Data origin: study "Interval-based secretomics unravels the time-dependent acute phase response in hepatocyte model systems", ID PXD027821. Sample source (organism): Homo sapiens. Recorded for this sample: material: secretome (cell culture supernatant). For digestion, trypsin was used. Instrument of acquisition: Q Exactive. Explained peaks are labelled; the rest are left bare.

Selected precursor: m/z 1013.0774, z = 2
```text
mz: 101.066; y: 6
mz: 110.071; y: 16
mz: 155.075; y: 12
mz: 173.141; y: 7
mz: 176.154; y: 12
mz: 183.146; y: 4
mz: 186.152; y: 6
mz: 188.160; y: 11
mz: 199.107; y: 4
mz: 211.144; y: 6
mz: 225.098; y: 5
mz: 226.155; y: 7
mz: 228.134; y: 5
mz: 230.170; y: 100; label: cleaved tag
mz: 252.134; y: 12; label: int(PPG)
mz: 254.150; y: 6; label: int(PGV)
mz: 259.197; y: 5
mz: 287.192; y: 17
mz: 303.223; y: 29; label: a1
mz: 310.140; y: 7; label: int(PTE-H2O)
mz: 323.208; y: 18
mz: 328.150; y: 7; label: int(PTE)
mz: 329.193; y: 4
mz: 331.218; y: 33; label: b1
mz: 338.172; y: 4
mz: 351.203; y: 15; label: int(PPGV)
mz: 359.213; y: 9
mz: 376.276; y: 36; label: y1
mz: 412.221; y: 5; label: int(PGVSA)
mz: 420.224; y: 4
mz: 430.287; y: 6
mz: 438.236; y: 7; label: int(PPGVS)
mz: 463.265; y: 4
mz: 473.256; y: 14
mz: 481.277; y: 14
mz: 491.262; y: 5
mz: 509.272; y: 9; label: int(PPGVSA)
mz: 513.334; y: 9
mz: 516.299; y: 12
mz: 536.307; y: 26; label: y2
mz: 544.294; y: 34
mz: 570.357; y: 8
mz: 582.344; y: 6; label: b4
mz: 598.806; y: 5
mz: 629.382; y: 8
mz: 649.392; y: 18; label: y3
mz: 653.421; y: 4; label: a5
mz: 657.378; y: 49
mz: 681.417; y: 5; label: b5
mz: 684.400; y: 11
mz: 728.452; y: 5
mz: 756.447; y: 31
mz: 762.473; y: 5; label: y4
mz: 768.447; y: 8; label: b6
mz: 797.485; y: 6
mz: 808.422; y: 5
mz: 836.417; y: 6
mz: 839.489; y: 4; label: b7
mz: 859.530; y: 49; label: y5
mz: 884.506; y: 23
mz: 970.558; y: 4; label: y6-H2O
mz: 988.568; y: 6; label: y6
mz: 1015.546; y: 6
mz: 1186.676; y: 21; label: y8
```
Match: [TMT6plex]-TPPGVSAPTEPLLC[Carbamidomethyl]K[TMT6plex] [99%]
Modifications: a TMT 6/10/11-plex tag on the N-terminus, carbamidomethylation on C14 and a TMT 6/10/11-plex tag on K15; Molecular formula: C85[13C]8H155N19[15N]2O26S; Monoisotopic mass: 2024.1382 Da; Share of listed intensity explained: 50%; Bond coverage: 11 of 14; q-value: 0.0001; Protein's organism: Homo sapiens; Observed mass: 2024.140 Da; Residues the ladder does not order: P2-G4, P8-T9